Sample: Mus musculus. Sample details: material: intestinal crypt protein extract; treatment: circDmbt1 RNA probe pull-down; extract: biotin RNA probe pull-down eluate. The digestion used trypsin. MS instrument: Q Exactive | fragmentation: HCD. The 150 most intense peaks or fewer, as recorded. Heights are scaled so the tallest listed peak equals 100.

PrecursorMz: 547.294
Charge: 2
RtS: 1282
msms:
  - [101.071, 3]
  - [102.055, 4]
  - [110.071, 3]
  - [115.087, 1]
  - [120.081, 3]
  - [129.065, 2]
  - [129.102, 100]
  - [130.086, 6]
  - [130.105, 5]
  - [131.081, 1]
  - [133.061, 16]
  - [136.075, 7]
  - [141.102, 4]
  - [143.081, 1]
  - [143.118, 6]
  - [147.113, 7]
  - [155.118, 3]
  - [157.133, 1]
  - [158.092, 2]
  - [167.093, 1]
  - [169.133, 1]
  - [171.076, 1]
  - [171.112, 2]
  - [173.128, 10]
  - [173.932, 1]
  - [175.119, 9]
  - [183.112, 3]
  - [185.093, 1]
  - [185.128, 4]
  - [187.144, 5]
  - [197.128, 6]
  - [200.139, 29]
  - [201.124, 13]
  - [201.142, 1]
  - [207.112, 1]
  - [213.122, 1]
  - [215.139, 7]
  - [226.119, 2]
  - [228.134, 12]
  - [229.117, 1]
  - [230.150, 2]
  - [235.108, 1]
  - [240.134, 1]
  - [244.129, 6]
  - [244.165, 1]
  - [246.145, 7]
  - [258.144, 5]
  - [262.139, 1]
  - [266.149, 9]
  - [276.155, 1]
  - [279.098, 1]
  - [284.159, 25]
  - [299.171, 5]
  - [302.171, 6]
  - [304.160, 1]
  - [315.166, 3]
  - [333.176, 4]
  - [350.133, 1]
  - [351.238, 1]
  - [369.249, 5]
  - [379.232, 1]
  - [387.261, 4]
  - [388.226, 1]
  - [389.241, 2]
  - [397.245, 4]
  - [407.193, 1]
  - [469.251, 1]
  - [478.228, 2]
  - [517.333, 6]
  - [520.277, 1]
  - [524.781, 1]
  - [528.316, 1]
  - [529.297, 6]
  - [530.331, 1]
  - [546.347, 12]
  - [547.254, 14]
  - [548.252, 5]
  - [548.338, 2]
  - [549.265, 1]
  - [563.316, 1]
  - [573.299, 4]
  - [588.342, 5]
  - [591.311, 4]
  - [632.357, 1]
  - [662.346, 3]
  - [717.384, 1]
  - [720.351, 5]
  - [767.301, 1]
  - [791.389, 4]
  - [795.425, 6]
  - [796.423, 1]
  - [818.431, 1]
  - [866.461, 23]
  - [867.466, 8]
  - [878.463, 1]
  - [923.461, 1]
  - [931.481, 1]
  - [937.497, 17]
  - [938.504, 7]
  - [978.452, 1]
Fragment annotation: 102.06 (imm(E)), 115.09 (AA-CO internal), 129.10 (a1), 130.09 (y1-NH3), 130.11 (a1 isotope), 136.08 (imm(Y)), 143.08 (AA internal), 147.11 (y1), 200.14 (a2), 201.14 (a2 isotope), 207.11 (AY-CO internal), 228.13 (b2), 235.11 (AY internal), 244.13 (DK internal), 258.14 (y2-H2O), 276.16 (y2), 279.10 (YD internal), 299.17 (b3), 350.13 (AYD internal), 389.24 (y3), 407.19 (YDK internal), 469.25 (y8++), 478.23 (AYDK internal), 517.33 (y4), 520.28 (YDKL internal), 632.36 (y5), 795.43 (y6), 796.42 (y6 isotope), 818.43 (b7), 866.46 (y7), 867.47 (y7 isotope), 937.50 (y8), 938.50 (y8 isotope)
Assignment: (cam)-VAAYDKLEK
Probability correct: 85%
Other possibilities: none of these (confidence 15%)
Monoisotopic mass: 1092.5815 Da | Explained intensity: 51% | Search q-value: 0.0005 | Protein's organism: Mus musculus